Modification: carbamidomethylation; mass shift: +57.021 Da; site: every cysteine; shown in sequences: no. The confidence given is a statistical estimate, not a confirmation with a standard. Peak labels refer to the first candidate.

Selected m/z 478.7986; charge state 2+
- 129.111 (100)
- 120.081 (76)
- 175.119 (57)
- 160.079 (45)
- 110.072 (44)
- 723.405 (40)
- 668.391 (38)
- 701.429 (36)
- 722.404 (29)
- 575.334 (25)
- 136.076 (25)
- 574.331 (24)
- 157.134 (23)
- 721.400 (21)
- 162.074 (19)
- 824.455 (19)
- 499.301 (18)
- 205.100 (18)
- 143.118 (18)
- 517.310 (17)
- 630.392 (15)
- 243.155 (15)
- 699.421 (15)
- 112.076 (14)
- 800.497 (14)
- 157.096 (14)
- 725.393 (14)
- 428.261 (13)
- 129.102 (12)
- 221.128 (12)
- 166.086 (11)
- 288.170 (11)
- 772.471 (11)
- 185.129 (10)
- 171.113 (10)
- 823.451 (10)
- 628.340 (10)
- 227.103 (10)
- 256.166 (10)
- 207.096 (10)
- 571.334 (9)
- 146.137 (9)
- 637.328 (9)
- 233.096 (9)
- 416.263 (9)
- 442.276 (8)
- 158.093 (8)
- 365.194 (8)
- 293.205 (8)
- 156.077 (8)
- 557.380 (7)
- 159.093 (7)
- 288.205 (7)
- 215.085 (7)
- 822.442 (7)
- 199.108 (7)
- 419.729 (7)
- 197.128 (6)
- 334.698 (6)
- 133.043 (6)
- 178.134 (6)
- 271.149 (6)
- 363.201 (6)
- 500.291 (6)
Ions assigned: 175.119 -> y(1) | 701.429 -> y(6) | 499.301 -> y(4)-H2O | 517.310 -> y(4) | 630.392 -> y(5) | 800.497 -> y(7) | 157.096 -> b(2) | 129.102 -> a(2) | 256.166 -> b(3) | 158.093 -> y(1)-NH3 | 288.205 -> y(2)
Interpretation: GVVALQTLR, probability 99%
Mods: none; Theoretical neutral mass: 955.5815 Da; Precursor error: +1.2 ppm; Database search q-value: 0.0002; Source protein: Calcium-independent phospholipase A2-gamma (PNPLA8, Q9NP80); Protein positions: 454-462; Measured neutral mass: 955.583 Da; Residues whose order the peaks leave open: G1-V2, Q6-T7
Probably mixed in: MTFGTAGLR/2 at m/z 477.25, with 233.096 -> b(2) | 416.263 -> y(4) | 574.331 -> y(6) | 721.400 -> y(7) | 822.442 -> y(8)

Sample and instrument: The sample is from Homo sapiens. Digested with trypsin. The measurements used Q Exactive HF as the mass spectrometer and HCD for fragmentation.